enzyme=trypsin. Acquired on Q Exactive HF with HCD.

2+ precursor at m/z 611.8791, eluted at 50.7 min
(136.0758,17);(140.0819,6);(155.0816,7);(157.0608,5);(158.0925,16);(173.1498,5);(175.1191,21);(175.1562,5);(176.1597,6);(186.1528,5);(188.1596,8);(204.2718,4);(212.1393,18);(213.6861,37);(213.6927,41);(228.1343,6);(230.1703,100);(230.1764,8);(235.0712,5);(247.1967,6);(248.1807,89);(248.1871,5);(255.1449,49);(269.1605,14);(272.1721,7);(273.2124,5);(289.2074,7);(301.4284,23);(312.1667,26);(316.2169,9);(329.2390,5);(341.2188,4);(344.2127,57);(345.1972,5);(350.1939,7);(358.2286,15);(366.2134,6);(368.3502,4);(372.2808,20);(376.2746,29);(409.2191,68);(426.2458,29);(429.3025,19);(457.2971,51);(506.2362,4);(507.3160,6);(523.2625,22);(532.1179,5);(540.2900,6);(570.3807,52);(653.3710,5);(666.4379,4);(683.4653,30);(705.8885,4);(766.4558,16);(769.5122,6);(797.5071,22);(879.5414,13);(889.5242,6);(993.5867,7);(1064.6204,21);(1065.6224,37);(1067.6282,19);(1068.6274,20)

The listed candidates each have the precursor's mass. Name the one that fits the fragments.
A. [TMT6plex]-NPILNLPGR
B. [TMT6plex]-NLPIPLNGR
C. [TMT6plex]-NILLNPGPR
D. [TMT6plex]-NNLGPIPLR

C
Matches among the b and y ions: 3 for A, 5 for B, 12 for C and 3 for D.

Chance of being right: 0.99
Labelled peaks:
175.1191,y(1)
272.1721,y(2)
426.2458,y(4)
540.2900,y(5)
653.3710,y(6)
766.4558,y(7)
879.5414,y(8)
344.2127,b(1)
457.2971,b(2)
570.3807,b(3)
683.4653,b(4)
797.5071,b(5)
158.0925,y(1)-NH3
255.1449,y(2)-NH3
312.1667,y(3)-NH3
409.2191,y(4)-NH3
523.2625,y(5)-NH3
666.4379,b(4)-NH3
316.2169,a(1)
429.3025,a(2)
769.5122,a(5)
155.0816,PG internal
228.1343,LN internal
341.2188,LLN internal
230.1703,whole tag